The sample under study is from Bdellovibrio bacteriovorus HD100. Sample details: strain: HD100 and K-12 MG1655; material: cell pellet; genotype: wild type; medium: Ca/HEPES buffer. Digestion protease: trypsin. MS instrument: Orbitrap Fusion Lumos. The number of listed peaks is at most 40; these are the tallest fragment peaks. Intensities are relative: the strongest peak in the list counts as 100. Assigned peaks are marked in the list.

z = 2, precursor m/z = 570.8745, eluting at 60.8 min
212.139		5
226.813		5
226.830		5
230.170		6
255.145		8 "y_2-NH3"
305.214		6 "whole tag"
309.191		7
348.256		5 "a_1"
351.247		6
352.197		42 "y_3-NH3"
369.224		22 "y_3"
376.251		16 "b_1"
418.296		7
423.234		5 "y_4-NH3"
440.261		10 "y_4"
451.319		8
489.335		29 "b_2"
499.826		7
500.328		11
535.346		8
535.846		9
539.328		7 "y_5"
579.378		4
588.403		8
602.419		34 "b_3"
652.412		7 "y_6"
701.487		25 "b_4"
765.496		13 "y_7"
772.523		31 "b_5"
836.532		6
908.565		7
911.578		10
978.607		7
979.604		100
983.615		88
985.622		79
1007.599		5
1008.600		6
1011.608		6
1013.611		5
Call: (+304.21)-ALIVAPPR
How sure: 99%
Close rivals: none
PTMs: a TMTpro tag on the N-terminus
Elemental formula: C47[13C]7H94N12[15N]2O12
Bond coverage: 5 of 7
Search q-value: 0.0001
Source protein: Transcription termination factor Rho (rho, Q6MRL2)
Observed mass: 1139.734 Da